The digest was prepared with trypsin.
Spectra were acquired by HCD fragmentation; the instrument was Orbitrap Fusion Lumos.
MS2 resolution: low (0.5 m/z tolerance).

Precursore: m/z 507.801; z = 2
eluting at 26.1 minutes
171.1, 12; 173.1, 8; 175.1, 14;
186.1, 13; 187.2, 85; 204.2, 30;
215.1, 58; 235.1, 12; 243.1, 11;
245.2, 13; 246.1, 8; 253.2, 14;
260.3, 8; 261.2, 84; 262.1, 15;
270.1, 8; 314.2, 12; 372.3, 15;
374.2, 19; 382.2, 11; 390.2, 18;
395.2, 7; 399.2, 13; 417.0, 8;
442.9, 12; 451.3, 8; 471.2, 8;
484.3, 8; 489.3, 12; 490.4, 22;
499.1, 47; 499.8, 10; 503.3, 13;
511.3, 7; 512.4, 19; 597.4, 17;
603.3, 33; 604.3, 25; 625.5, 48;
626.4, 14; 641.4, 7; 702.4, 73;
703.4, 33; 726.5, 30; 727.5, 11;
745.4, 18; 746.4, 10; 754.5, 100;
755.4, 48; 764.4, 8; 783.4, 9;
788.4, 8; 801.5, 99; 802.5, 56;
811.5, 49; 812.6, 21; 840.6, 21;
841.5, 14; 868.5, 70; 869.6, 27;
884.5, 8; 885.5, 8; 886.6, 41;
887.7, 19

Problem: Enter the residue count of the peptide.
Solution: 9 residues.

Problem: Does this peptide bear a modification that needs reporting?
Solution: No, none to report.

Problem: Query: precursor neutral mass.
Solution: 1013.587 Da, obtained as 2 × (m/z − 1.00728).

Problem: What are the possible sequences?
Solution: LREILEGGK
Conf.: near certain, 99%
Other possibilities: none

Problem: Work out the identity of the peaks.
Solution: 186.1 y_2-H2O | 204.2 y_2 | 243.1 y_3-H2O | 253.2 b_2-NH3 | 261.2 y_3 | 270.1 b_2 | 382.2 b_3-NH3 | 390.2 y_4 | 399.2 b_3 | 451.3 y_8++ | 484.3 a_4 | 499.1 precursor-H2O++ | 503.3 y_5 | 512.4 b_4 | 597.4 a_5 | 625.5 b_5 | 626.4 b_5 13C | 745.4 y_7 | 746.4 y_7 13C | 754.5 b_6 | 755.4 b_6 13C | 811.5 b_7 | 812.6 b_7 13C | 840.6 a_8 | 868.5 b_8 | 869.6 b_8 13C | 884.5 y_8-NH3

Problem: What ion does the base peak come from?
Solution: m/z 754.5 is assigned as b_6, that is, the first 6 residues (LREILE), charge 1+.

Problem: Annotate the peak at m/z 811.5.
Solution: The peak at m/z 811.5 is assigned to b_7, which represents the first 7 residues (LREILEG), charge 1+.